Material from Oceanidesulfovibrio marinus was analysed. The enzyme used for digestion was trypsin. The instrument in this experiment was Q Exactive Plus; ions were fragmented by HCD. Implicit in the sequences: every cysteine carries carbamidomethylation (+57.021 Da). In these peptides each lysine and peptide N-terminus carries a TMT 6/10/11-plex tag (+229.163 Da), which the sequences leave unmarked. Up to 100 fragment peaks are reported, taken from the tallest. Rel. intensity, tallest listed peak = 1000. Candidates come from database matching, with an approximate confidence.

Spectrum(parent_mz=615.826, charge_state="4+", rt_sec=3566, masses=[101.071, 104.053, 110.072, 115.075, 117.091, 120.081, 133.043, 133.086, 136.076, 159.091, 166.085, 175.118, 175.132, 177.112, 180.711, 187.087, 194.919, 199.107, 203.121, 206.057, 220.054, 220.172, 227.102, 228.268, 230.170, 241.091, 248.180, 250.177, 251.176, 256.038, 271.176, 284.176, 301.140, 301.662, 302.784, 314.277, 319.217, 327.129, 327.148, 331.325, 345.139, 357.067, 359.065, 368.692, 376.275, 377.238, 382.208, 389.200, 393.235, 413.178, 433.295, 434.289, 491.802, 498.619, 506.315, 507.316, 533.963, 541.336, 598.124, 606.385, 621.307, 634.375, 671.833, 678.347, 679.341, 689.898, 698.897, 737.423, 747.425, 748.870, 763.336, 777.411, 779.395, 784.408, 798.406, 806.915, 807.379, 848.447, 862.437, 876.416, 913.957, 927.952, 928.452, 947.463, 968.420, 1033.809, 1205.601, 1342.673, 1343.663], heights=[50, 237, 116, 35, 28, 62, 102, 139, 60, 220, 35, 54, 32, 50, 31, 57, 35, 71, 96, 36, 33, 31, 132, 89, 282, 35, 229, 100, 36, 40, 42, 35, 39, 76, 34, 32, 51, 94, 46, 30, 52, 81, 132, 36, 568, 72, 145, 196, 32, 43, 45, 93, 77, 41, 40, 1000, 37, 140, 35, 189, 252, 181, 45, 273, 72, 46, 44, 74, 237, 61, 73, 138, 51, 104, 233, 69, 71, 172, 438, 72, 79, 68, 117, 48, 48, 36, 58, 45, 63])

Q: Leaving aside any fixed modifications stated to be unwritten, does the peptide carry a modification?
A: No, there is none to report.

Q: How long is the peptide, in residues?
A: The peptide is 17 residues long.

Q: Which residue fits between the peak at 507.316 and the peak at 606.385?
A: With a residue mass of 99.068, valine (V) matches the gap of 99.069.

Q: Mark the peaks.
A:
m/z 376.275: y1
m/z 507.316: y2
m/z 606.385: y3
m/z 737.423: y4
m/z 806.915: y12^2
m/z 377.238: b1
m/z 678.347: b3
m/z 777.411: b4
m/z 848.447: b5
m/z 1205.601: b8
m/z 1342.673: b9
m/z 671.833: b9^2
m/z 748.870: b11^2
m/z 798.406: b12^2
m/z 862.437: b13^2
m/z 927.952: b14^2
m/z 382.208: PGVQ internal
m/z 101.071: immonium Q
m/z 104.053: immonium M
m/z 110.072: immonium H
m/z 120.081: immonium F
m/z 159.091: immonium W
m/z 230.170: cleaved tag
m/z 928.452: b14^2 M+1

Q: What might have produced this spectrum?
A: FWDVALEDHPGVQMVMK (99%)

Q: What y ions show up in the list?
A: y1, y2, y3, y4 and y12.

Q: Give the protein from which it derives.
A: sulfate adenylyltransferase (sat, A0A6P1ZKR7), residues 144 to 160.

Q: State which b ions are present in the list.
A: b1, b3, b4, b5, b8, b9, b11, b12, b13 and b14.

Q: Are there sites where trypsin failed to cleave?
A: Missed cleavages: none.